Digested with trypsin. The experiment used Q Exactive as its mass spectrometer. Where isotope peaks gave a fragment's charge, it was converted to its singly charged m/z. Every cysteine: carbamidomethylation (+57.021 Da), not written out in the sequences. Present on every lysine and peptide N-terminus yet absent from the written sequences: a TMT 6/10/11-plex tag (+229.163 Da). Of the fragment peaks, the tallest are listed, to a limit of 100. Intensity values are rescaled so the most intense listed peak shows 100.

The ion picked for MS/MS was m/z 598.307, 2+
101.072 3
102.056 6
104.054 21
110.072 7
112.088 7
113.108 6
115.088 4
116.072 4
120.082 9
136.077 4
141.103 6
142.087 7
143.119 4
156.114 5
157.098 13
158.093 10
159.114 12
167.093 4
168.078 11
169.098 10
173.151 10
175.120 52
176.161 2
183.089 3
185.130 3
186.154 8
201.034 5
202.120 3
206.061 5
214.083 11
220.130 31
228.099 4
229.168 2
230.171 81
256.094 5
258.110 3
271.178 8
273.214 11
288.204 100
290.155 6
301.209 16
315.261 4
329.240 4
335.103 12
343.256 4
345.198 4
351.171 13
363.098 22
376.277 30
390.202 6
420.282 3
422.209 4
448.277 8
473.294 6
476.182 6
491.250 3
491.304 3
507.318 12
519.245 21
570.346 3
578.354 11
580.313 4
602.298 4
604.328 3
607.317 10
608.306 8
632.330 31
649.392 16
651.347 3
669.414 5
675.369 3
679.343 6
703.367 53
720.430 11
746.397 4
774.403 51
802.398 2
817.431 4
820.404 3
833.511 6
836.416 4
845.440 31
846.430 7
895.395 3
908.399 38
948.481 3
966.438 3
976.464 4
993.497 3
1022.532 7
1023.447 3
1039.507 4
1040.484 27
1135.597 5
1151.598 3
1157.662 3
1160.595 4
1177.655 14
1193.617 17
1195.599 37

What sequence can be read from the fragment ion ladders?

A precursor at m/z 598.307 with charge 2+ means a neutral mass of 1194.599 Da.

y series from the C-terminal end, starting value H2O + H+ (19.018):
y1 175.120: +156.102 = R
y2 288.204: +113.084 = L/I
y 895.395: +607.191 = residues left unassigned
Gap between the last y ion and the whole peptide (MH+): 300.21 = A with the terminal +229.16

b ladder, starting at 1.007 for a proton, read from the N-terminus:
b1 301.209: +300.202 = A with the terminal +229.16
b2 448.277: +147.068 = F
b3 608.306: +160.029 = C(+57.02)
b4 679.343: +71.037 = A
b 908.399: +229.056 = possibly D + N
From: last b ion; to: whole peptide (MH+ - H2O); difference: 269.20 = possibly L/I + R

That gives AFCA[229.056]LR; these steps do not settle the rest. Each L may be isoleucine.

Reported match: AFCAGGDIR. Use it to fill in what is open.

229.056 = GGD (calculated 229.070)
Calculated mass 1194.602 Da; observed 1194.599 Da.

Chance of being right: 98%
Ions assigned: 288.20 [y2] | 230.17 [intact tag] | 175.12 [y1] | 908.40 [b7] | 301.21 [b1] | 273.21 [a1] | 158.09 [y1-NH3] | 120.08 [imm(F)] | 608.31 [b3] | 448.28 [b2] | 271.18 [y2-NH3] | 112.09 [imm(R-NH3)] | 679.34 [b4] | 580.31 [a3] | 651.35 [a4] | 895.40 [y8] | 420.28 [a2]